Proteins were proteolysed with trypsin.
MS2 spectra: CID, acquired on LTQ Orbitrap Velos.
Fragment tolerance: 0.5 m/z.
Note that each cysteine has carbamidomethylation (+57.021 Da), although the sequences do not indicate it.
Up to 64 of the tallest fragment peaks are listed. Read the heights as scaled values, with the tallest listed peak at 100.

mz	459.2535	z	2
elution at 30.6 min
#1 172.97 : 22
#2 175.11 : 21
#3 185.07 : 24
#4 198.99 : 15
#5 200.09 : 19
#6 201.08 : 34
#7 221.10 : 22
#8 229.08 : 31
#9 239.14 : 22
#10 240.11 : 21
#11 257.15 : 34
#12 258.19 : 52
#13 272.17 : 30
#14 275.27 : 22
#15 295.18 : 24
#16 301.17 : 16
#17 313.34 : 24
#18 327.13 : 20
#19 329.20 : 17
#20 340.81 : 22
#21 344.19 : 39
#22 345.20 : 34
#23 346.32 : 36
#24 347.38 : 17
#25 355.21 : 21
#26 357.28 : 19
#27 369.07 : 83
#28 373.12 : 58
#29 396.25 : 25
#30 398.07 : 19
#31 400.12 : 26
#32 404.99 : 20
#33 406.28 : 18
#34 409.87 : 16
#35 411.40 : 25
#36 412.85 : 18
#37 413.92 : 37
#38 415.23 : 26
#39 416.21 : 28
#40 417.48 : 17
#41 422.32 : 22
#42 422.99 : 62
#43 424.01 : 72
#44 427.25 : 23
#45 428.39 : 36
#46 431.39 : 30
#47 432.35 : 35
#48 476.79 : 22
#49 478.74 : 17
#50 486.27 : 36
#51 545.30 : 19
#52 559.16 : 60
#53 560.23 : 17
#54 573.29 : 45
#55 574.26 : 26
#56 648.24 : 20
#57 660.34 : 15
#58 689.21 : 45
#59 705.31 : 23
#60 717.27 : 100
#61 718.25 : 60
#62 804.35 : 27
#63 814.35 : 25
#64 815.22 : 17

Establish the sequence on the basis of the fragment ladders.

Precursor record: m/z 459.2535 | charge 2+ | neutral mass 916.492 Da.

The y ions, taken from the C-terminus, build up from water plus a proton (19.018):
y1 175.11: +156.09 = R
y2 272.17: +97.06 = P
y3 373.12: +100.95 = T
y4 486.27: +113.15 = L/I
y5 573.29: +87.02 = S
y6 660.34: +87.05 = S
y7 717.27: +56.93 = G
y8 804.35: +87.08 = S
MH+ exceeds the last y ion by 113.15, corresponding to L/I

b series, reading in from the N-terminus, initial value a proton (1.007):
b2 201.08: +200.07 = a gap that fits A + E, or L/I + S, or T + V (order open)
b3 258.19: +57.11 = G
b 545.30: +287.11 = a gap that fits M + R, or T + W (order open)
From the final b ion to the full peptide (MH+, water subtracted): 354.19 = a gap, left open

The matched sequence, LSGSSLTPR, has a theoretical mass of 916.498 Da. Caveat: nothing in these steps tells L from I.

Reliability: high
Ion assignments: 175.11 [y1] | 272.17 [y2] | 373.12 [y3] | 486.27 [y4] | 573.29 [y5] | 660.34 [y6] | 717.27 [y7] | 804.35 [y8] | 201.08 [b2] | 258.19 [b3] | 545.30 [b6] | 355.21 [y3-H2O] | 327.13 [b4-H2O] | 718.25 [y7 iso1]